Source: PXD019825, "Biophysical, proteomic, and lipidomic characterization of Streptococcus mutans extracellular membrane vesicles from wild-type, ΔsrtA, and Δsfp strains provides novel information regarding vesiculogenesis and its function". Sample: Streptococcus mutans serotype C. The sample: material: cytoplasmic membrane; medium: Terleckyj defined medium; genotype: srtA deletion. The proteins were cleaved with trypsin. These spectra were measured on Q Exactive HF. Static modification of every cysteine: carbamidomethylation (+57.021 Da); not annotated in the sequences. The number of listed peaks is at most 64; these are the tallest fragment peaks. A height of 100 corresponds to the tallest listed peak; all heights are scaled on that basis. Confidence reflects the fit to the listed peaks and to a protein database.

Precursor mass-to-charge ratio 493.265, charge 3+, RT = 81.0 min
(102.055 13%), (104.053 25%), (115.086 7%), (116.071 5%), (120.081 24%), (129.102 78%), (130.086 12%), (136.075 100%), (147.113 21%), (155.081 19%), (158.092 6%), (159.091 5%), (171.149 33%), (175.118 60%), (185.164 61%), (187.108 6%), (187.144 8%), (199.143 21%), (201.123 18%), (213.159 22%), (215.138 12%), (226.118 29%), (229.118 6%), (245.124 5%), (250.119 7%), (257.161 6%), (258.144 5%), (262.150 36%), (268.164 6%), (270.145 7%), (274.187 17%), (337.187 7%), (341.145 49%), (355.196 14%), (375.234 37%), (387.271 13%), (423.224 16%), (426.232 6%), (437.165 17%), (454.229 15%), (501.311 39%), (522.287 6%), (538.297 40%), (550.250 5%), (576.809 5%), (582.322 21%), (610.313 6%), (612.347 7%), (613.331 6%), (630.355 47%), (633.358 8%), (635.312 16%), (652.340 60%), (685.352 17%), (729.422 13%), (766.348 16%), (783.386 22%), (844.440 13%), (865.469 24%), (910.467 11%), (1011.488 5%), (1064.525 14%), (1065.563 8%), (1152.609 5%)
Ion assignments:
- 175.118: y1
- 262.150: y2
- 375.234: y3
- 538.297: y4
- 652.340: y5
- 783.386: y6
- 1011.488: y8
- 582.322: b5
- 158.092: y1-NH3
- 245.124: y2-NH3
- 635.312: y5-NH3
- 766.348: y6-NH3
- 341.145: internal PQD
- 454.229: internal PQDI
- 104.053: imm(M)
- 136.075: imm(Y)
Call: IKPQDIMNYISR
Conf.: almost certain, 99%
Elemental formula: C65H108N18O19S | Calculated monoisotopic mass: 1476.7759 Da | Bond coverage: 8 of 11 | Source protein: Glycosyltransferase family 8 protein (IGS65_003045, A0AAX1K3Z9) | Species: Streptococcus mutans | Stretches of unproven order: I1-Q4
Looks chimeric with: VVLTGYDVENIVR/3 at m/z 492.94, with b2 199.143, y2 274.187, y3 387.271, y4 501.311, y5 630.355, b6 633.358, y6 729.422